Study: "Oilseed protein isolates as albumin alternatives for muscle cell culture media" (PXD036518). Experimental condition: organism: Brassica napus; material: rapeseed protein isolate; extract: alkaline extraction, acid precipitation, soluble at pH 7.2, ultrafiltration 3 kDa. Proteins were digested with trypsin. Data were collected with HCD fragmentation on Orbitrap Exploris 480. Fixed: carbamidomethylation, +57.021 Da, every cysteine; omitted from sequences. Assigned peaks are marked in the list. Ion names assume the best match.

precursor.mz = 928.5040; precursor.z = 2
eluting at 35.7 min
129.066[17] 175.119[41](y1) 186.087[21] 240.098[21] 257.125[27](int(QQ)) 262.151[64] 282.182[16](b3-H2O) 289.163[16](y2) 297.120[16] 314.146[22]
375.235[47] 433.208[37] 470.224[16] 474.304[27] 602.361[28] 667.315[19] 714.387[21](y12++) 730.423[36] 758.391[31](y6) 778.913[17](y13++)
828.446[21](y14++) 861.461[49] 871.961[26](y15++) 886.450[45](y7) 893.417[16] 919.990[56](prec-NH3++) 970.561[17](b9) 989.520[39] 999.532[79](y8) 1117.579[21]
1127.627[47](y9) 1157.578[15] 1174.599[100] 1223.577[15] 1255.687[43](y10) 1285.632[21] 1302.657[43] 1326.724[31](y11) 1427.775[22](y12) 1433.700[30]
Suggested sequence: ISVETAQKLQNQQVNR
Estimated probability: 99%
Alternative assignments: none in contention
Modifications: none | Molecular formula: C77H134N26O27 | Share of listed intensity explained: 44% | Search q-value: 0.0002 | Residues the ladder does not order: N11-V14